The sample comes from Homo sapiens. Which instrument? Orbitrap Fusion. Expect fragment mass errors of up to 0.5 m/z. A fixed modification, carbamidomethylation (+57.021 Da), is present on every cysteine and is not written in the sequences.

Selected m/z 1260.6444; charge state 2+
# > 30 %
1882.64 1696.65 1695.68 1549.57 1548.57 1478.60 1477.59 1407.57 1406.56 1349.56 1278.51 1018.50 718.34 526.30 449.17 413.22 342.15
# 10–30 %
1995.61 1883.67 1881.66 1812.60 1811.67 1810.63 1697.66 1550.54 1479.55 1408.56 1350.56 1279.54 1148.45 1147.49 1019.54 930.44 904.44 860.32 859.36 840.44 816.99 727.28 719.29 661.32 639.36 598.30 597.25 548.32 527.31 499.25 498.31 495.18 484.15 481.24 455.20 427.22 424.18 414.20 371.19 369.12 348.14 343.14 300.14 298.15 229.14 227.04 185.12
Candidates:
  IDLIAIADFAAGAMENWGLVTYR[+10.0083] [99%]
Formula: C109[13C]6H176N24[15N]4O33S; Monoisotopic mass: 2519.2758 Da; Precursor mass error: -0.6 ppm; Bonds covered: 21 of 22; Neutral mass: 2519.274 Da; Order taken from the database: I1-D2
Peaks accounted for: 185.12 [y_1] | 229.14 [b_2] | 342.15 [b_3] | 348.14 [y_2] | 427.22 [a_4] | 449.17 [y_3] | 455.20 [b_4] | 498.31 [a_5] | 526.30 [b_5] | 527.31 [b_5 M+1] | 548.32 [y_4] | 639.36 [b_6] | 661.32 [y_5] | 718.34 [y_6] | 719.29 [y_6 M+1] | 904.44 [y_7] | 1018.50 [y_8] | 1019.54 [y_8 M+1] | 1147.49 [y_9] | 1148.45 [y_9 M+1] | 1278.51 [y_10] | 1279.54 [y_10 M+1] | 1349.56 [y_11] | 1350.56 [y_11 M+1] | 1406.56 [y_12] | 1407.57 [y_12 M+1] | 1477.59 [y_13] | 1478.60 [y_13 M+1] | 1548.57 [y_14] | 1549.57 [y_14 M+1] | 1695.68 [y_15] | 1696.65 [y_15 M+1] | 1810.63 [y_16] | 1811.67 [y_16 M+1] | 1881.66 [y_17]